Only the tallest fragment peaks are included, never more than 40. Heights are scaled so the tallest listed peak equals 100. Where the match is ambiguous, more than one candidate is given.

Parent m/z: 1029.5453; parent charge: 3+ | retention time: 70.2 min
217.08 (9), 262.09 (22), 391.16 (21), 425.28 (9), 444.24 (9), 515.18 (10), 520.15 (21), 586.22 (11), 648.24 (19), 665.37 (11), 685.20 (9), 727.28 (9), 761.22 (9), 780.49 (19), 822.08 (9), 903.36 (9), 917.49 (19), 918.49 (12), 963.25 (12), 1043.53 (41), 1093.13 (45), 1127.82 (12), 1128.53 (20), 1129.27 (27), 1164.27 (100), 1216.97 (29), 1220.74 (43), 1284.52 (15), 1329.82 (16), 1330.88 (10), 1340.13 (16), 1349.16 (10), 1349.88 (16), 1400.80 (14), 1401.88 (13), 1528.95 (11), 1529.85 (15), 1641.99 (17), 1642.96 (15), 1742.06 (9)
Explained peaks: 425.28 y3 | 780.49 y7 | 917.49 y8 | 1329.82 y12 | 665.37 y12++ | 1400.80 y13 | 1528.95 y14 | 1641.99 y15 | 963.25 y18++ | 1043.53 y19++ | 1128.53 y21++ | 1284.52 y24++ | 1349.16 y25++ | 262.09 b2 | 391.16 b3 | 520.15 b4 | 648.24 b5 | 761.22 b6 | 903.36 b8 | 918.49 y8 isotope | 1330.88 y12 isotope | 1401.88 y13 isotope | 1642.96 y15 isotope
Interpretation: M(+15.99)NEEQIAAVC(+57.02)LAVLQALSVLHAQGVIHR (confidence 99%)
Modified residues: oxidation on M1 and carbamidomethylation on C10 | Calculated monoisotopic mass: 3085.6165 Da | Share of listed intensity explained: 49% | Bond coverage: 16 of 27 | Measured neutral mass: 3085.614 Da | Stretches of unproven order: M1-N2, L11-V13, L17-L20, A22-V25, I26-R28

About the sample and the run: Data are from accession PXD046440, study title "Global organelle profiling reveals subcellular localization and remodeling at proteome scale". Organisms in this study: Homo sapiens and Human coronavirus OC43. Sample conditions: strain: HEK293; material: cells. Digestion of the proteins employed trypsin. Setup: Orbitrap Fusion Lumos, HCD. Expect fragment mass errors of up to 0.5 m/z.